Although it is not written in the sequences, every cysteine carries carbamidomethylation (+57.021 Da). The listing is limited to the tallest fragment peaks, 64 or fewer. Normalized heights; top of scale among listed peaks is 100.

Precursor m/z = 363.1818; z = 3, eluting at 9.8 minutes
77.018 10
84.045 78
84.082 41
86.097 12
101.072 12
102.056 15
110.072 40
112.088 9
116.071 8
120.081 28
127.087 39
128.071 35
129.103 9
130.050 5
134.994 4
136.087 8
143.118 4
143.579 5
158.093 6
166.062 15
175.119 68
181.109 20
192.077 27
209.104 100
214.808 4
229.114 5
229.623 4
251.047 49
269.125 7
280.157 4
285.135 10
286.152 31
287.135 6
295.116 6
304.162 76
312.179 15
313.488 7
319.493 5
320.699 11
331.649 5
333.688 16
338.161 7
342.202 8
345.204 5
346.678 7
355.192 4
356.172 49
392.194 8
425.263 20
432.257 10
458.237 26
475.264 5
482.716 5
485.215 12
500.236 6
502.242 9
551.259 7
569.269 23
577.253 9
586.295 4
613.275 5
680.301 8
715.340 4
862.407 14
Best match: AHFEQK[+43.0058]ER, strong
Modified residues: carbamylation on K6; Elemental formula: C46H70N16O15; Calculated mass: 1086.5207 Da; Precursor error: +2.7 ppm; Explained intensity: 57%; Bonds covered: 6 of 7; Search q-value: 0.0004; From protein: Galactose-1-phosphate uridylyltransferase (galT, A0A0S4KP82); Position in protein: 189-196; Species: Candidatus Nitrospira; Neutral mass: 1086.524 Da
Identified fragments: 84.045 immonium E-H2O | 101.072 immonium Q | 102.056 immonium E | 110.072 immonium H | 112.088 immonium R-NH3 | 120.081 immonium F | 143.579 y2-H2O++ | 158.093 y1-NH3 | 175.119 y1 | 181.109 a2 | 209.104 b2 | 229.623 y3-NH3++ | 285.135 int(HF) | 286.152 y2-H2O | 287.135 y2-NH3 | 304.162 y2 | 338.161 b3-H2O | 356.172 b3 | 458.237 y3-NH3 | 475.264 y3 | 485.215 b4 | 500.236 y7-NH3++ | 586.295 y4-NH3 | 613.275 b5 | 715.340 y5-NH3 | 862.407 y6-NH3

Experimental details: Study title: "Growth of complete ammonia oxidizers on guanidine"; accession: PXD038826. Species of origin: Candidatus Nitrospira inopinata. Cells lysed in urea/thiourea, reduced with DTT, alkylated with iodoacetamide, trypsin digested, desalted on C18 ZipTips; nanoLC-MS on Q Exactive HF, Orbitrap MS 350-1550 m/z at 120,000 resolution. Cleaved with trypsin. Instrument used: Q Exactive HF. Fragmentation used: HCD.